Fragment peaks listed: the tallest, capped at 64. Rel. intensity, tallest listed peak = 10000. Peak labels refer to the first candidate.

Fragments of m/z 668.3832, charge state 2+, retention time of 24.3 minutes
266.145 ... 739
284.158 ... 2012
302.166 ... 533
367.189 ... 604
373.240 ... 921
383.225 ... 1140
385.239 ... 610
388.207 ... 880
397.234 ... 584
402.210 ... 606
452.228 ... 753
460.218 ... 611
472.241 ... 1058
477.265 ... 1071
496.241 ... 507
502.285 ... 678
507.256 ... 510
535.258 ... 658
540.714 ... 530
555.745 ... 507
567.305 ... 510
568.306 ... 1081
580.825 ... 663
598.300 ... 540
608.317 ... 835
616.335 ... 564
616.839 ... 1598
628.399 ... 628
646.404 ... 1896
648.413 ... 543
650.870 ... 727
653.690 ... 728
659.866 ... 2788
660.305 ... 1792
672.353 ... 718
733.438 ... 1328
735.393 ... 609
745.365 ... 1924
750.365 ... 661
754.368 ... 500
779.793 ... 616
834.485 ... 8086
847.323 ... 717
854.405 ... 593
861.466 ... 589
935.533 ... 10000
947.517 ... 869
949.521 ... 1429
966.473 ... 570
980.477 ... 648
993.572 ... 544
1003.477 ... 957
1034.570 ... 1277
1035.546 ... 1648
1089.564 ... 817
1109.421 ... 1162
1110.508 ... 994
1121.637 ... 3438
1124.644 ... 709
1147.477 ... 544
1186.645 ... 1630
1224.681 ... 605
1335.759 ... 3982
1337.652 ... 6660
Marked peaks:
b3-H2O+ 284.16
b3+ 302.17
b4-H2O+ 383.23
b5+ 502.29
y6-H2O+ 628.40
y6+ 646.40
precursor-NH3++ 659.87
b7-H2O+ 672.35
y7+ 733.44
y8+ 834.49
y9+ 935.53
y11+ 1121.64
precursor+ 1335.76
Matches:
#1 LTSVTTSSSILVK - near certain
Mods: none | Molecular formula: C58H106N14O21 | Precursor error: -10.4 ppm | Share of listed intensity explained: 44% | Cleavages seen: 6 of 12 | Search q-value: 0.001 | From protein: Sulfite reductase [NADPH] subunit beta (PDIGIT_LOCUS1883, A0A9W4U4V3) | Location: 80-92 | Organism: Periconia digitata | Measured neutral mass: 1334.752 Da

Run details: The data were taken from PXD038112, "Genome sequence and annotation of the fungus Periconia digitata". The sample material stems from Periconia digitata. Conditions of this sample: strain: Y3 (CNCM I-4278); material: mycelium. The peptides result from digestion with trypsin. The mass spectrometer was timsTOF Pro.